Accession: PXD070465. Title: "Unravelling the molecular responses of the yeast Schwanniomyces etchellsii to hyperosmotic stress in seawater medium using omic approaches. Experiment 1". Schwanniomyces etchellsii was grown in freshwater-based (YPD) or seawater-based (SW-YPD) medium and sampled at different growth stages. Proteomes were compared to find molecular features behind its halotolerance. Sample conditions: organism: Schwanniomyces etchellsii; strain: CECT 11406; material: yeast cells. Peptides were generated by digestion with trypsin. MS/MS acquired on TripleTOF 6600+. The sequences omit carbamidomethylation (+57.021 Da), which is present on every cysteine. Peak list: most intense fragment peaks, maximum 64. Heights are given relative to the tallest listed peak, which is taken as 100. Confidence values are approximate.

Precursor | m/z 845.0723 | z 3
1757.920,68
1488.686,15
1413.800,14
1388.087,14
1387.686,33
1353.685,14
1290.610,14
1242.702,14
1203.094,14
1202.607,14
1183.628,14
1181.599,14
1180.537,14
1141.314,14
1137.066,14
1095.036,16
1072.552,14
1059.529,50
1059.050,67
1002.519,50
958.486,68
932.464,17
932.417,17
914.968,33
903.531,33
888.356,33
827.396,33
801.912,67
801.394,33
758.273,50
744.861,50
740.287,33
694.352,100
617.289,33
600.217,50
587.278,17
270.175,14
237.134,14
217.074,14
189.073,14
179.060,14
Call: ESEANSSAGVLTPSTSHHGAHTVTR
Match confidence: highly likely, 90%
Chemical formula: C103H165N35O40
Precursor mass error: -0.1 ppm
Explained intensity: 35%
Matched peaks: y12 (1290.610), y13 (1387.686), y13++ (694.352), y14++ (744.861), y17 (1757.920), y18++ (914.968), y19++ (958.486), y24++ (1202.607), b6-H2O (600.217)